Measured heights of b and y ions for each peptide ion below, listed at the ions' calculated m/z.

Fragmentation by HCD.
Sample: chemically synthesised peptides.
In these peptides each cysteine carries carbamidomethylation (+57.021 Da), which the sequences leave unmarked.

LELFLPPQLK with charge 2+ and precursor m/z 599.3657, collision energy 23
```text
147.113  2 y1
243.134  38 b2
260.197  1 y2
348.226  1 y6^2
356.218  22 b3
421.760  1 y7^2
478.302  13 y8^2
503.286  23 b4
542.824  2 y9^2
582.361  100 y5
616.370  23 b5
695.445  32 y6
713.423  1 b6
842.513  33 y7
938.535  1 b8
955.598  34 y8
1051.619  2 b9
1084.640  2 y9
```

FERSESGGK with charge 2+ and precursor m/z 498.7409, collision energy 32
```text
147.113  99 y1
204.134  44 y2
261.156  27 y3
277.118  10 b2
348.188  44 y4
360.685  31 y7^2
425.207  7 y8^2
433.219  13 b3
477.230  11 y5
520.251  12 b4
564.262  14 y6
649.294  46 b5
720.363  17 y7
736.326  26 b6
793.348  47 b7
849.406  13 y8
850.369  100 b8
```

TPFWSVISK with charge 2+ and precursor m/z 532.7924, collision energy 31
```text
147.113  16 y1
199.108  27 b2
234.145  37 y2
346.176  14 b3
347.229  26 y3
446.297  6 y4
482.269  100 y8^2
533.329  62 y5
719.409  80 y6
866.477  74 y7
963.530  8 y8
```

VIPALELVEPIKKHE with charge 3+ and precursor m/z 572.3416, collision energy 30
```text
148.060  8 y1
213.160  22 b2
285.119  17 y2
376.227  17 y6^2
381.250  1 b4
413.214  5 y3
440.748  2 y7^2
490.282  3 y8^2
541.309  5 y4
546.824  5 y9^2
611.346  9 y10^2
623.376  10 b6
654.393  2 y5
667.888  27 y11^2
703.406  22 y12^2
751.446  22 y6
751.932  100 y13^2
880.489  9 y7
979.557  6 y8
1092.641  4 y9
1221.684  3 y10
```

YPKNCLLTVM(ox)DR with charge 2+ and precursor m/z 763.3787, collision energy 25
```text
175.119  16 y1
261.123  12 b2
389.218  20 b3
437.181  6 y3
503.261  7 b4
536.250  8 y4
633.321  100 y10^2
637.297  20 y5
663.292  5 b5
681.847  67 y11^2
750.381  15 y6
776.376  8 b6
863.466  9 y7
889.460  14 b7
990.508  2 b8
1023.496  18 y8
1089.576  6 b9
1137.539  41 y9
1265.634  16 y10
1351.638  6 b11
```

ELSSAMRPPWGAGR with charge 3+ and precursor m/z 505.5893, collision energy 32
```text
175.119  2 y1
232.140  1 y2
243.134  5 b2
303.178  1 y3
322.169  1 y6^2
330.166  1 b3
360.199  6 y4
370.696  7 y7^2
448.746  11 y8^2
514.266  40 y9^2
546.278  2 y5
549.785  43 y10^2
593.301  41 y11^2
636.817  100 y12^2
642.314  2 b12^2
643.331  4 y6
693.359  3 y13^2
740.384  15 y7
1155.562  1 b10
```

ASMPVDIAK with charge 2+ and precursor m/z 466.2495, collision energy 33
```text
147.113  7 y1
159.076  12 b2
218.150  9 y2
290.117  1 b3
321.695  36 y6^2
331.234  12 y3
387.170  1 b4
387.215  2 y7^2
446.261  19 y4
545.329  13 y5
642.382  100 y6
773.423  10 y7
860.455  3 y8
```

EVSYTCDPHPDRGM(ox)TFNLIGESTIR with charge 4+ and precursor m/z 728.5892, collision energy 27
```text
175.119  6 y1
229.118  27 b2
288.203  2 y2
316.150  3 b3
388.219  2 y7^2
389.251  2 y3
476.283  13 y4
605.325  8 y5
653.995  4 y17^3
662.347  95 y6
686.346  55 y18^3
699.358  3 y12^2
775.431  22 y7
778.032  26 y20^3
811.714  79 y21^3
855.319  3 b7
866.069  28 y22^3
888.515  6 y8
895.079  100 y23^3
911.959  47 y16^2
955.396  10 b16^2
980.489  5 y17^2
1002.558  6 y9
1029.015  29 y18^2
1086.529  4 y19^2
1217.068  3 y21^2
```

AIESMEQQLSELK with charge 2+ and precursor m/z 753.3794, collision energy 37
```text
147.113  28 y1
185.128  100 b2
260.197  46 y2
314.171  16 b3
389.239  13 y3
401.203  10 b4
476.271  72 y4
532.244  2 b5
589.356  43 y5
661.286  2 b6
717.414  25 y6
845.473  26 y7
917.403  2 b8
974.515  45 y8
1105.556  21 y9
1192.588  36 y10
1321.630  24 y11
```

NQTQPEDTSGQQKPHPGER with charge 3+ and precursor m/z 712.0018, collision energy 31
```text
175.119  3 y1
243.109  26 b2
344.156  8 b3
361.183  3 y3
458.236  6 y4
661.334  7 y12^2
692.347  11 y6
718.847  4 y13^2
831.895  100 y15^2
887.411  14 b16^2
895.924  8 y16^2
946.448  28 y17^2
```

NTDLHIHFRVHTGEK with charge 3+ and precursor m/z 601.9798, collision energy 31
```text
147.113  23 y1
216.098  21 b2
331.125  5 b3
333.177  5 y3
434.225  14 y4
487.264  7 y8^2
555.794  36 y9^2
571.283  4 y5
612.336  41 y10^2
680.865  54 y11^2
685.857  4 b11^2
694.352  4 b6
737.407  33 y12^2
794.921  100 y13^2
829.413  22 b14^2
845.445  25 y14^2
973.521  6 y8
1110.580  11 y9
1223.664  4 y10
```

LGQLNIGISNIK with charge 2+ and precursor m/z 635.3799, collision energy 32
```text
147.113  7 y1
171.113  12 b2
260.197  6 y2
299.171  58 b3
372.734  1 y7^2
374.240  8 y3
412.255  6 b4
461.272  34 y4
526.298  8 b5
550.327  1 y10^2
574.356  10 y5
631.377  100 y6
639.382  5 b6
696.404  2 b7
744.461  31 y7
809.488  1 b8
858.504  57 y8
971.588  34 y9
1010.563  1 b10
1099.647  2 y10
1123.647  1 b11
1156.668  10 y11
```

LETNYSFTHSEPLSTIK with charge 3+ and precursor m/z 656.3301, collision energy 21
```text
147.113  1 y1
243.134  46 b2
260.197  1 y2
329.710  1 y6^2
344.182  4 b3
361.245  1 y3
448.277  1 y4
458.225  1 b4
506.277  1 y9^2
547.251  1 b9^2
556.801  2 y10^2
590.767  1 b10^2
621.288  2 b5
630.335  4 y11^2
655.288  2 b11^2
658.413  4 y6
673.851  16 y12^2
708.320  1 b6
755.383  12 y13^2
760.357  1 b13^2
787.456  1 y7
812.404  13 y14^2
862.928  100 y15^2
874.488  2 y8
910.939  1 b16^2
927.449  11 y16^2
1011.547  1 y9
1112.595  1 y10
1309.570  1 b11
1346.695  1 y12
```